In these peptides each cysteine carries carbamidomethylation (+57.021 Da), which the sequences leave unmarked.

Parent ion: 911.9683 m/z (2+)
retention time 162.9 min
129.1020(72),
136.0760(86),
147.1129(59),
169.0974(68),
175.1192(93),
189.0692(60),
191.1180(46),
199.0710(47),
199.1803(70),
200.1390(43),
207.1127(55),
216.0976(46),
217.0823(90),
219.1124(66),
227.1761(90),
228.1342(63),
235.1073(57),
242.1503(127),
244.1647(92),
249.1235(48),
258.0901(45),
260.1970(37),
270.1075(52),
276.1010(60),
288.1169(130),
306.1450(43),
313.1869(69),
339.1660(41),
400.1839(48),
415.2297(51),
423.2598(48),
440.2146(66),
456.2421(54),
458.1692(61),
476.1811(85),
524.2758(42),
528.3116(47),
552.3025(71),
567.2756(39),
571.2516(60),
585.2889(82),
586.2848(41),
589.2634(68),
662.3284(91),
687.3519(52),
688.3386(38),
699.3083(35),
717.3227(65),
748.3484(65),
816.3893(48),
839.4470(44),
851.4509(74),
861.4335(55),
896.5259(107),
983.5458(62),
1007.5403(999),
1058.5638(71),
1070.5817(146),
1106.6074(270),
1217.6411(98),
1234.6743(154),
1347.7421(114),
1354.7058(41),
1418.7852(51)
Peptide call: GMSEALQVPASTVEYLK (near certain)
Molecular formula: C80H131N19O27S
Error: +2.1 ppm
From protein: Mth938 domain-containing protein (AAMDC, H0ZS18)
Residues: 70-86
Species: Taeniopygia guttata
Order not fixed by the main ion series: G1-M2, P9-A10, S11-V13
Peak annotations: 1007.54 [y9], 1106.61 [y10], 1234.67 [y11], 288.12 [int(SEA)], 242.15 [int(LQ)], 1347.74 [y12], 1217.64 [y11-NH3], 217.08 [int(SE)], 136.08 [immonium Y], 476.18 [b5], 585.29 [int(PASTVE)], 129.10 [y1-H2O], 552.30 [y4], 313.19 [int(ALQ)], 169.10 [int(PA)], 589.26 [b6], 717.32 [b7], 228.13 [int(QV)], 458.17 [b5-H2O], 276.10 [b3], 189.07 [b2], 571.25 [b6-H2O], 147.11 [y1], 456.24 [int(PASTV)], 270.11 [int(SEA-H2O)], 1418.79 [y13], 816.39 [b8], 423.26 [y3], 199.07 [int(SE-H2O)], 258.09 [b3-H2O], 839.45 [y7], 200.14 [int(QV-CO)], 260.20 [y2], 699.31 [b7-H2O]

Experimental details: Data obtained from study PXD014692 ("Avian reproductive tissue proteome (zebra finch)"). Taxonomy: Taeniopygia guttata. The study characterises the germline-restricted chromosome (GRC) of the zebra finch and tests whether GRC-linked gene paralogs are translated. Testes from seven males and ovaries from two females were analysed by gel-fractionated shotgun proteomics, searching for peptides specific to GRC-linked versus autosomal paralogs. Conditions of this sample: run type: fraction series; extract: RIPA buffer protein extract, SDS-PAGE in-gel tryptic digest. Cleaved with trypsin. Precursors were fragmented using HCD; instrument: Q Exactive.